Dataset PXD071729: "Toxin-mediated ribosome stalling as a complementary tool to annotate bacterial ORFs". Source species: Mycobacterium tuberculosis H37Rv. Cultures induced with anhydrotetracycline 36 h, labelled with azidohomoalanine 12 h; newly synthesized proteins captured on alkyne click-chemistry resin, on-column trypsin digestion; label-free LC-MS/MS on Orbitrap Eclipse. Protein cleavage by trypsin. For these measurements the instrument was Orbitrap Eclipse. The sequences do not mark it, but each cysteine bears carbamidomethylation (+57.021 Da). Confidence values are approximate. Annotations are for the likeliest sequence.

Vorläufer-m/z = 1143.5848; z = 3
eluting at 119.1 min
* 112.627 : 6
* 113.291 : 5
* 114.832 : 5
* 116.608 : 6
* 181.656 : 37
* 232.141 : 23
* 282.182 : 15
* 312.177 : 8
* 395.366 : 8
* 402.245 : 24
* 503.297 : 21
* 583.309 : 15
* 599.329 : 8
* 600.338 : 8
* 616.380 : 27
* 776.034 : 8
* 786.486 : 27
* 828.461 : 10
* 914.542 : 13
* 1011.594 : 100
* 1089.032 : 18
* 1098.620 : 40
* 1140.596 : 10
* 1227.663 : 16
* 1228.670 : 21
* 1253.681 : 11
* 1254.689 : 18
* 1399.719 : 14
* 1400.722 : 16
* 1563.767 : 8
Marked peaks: y(2) = 232.14, int LAP = 282.18, y(4) = 402.25, y(5) = 503.30, b(6) = 583.31, int PFLEL = 600.34, y(6) = 616.38, y(8) = 786.49, y(10) = 914.54, y(11) = 1011.59, y(12) = 1098.62, y(13) = 1227.66, y(13) iso1 = 1228.67, b(12) = 1253.68, y(15) = 1399.72, y(15) iso1 = 1400.72
Candidate sequences:
1. LLDPGSPFLELAPLAAGGM[+15.9949]YGDESPGAGIITGIGR | fairly confident
Formula: C153H242N38O49S
Mass error: -0.2 ppm
Protein's organism: Mycobacterium tuberculosis
Neutral mass: 3427.733 Da
Residues the ladder does not order: L1-S6, P7-A12, P13-Y20, G21-D22, G26-A27, G28-I29, G32-I33, G34-R35